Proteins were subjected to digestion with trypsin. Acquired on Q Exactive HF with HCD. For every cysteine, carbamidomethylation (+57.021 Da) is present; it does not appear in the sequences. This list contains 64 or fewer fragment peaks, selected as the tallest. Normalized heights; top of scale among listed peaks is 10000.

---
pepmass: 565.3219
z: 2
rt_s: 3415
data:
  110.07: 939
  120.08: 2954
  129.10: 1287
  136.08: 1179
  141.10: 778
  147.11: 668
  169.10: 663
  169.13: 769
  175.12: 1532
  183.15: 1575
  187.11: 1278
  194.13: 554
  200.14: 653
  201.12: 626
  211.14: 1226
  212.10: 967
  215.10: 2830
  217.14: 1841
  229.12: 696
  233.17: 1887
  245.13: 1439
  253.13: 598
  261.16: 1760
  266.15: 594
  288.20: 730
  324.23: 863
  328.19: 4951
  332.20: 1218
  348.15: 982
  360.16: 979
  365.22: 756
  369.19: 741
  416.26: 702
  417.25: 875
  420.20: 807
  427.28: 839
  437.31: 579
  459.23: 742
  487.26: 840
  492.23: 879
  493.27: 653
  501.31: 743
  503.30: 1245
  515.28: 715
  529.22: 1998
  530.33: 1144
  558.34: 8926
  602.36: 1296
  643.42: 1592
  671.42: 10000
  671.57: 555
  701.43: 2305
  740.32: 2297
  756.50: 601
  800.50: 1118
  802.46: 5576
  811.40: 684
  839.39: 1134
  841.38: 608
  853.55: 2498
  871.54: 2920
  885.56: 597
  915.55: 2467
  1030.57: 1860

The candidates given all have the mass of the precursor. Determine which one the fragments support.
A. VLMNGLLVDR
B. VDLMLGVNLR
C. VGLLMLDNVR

B, i.e. VDLMLGVNLR. Matched b and y ions per candidate: 2 for A, 11 for B and 2 for C.

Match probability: 0.99
Ions assigned: y1 = 175.12 | a2 = 187.11 | internal DL-CO = 201.12 | b2 = 215.10 | internal LM-CO = 217.14 | internal DL = 229.12 | internal LM = 245.13 | y2 = 288.20 | b3 = 328.19 | internal DLM = 360.16 | b4 = 459.23 | y4 = 501.31 | y5 = 558.34 | y6 = 671.42 | y7 = 802.46 | y8 = 915.55 | y9 = 1030.57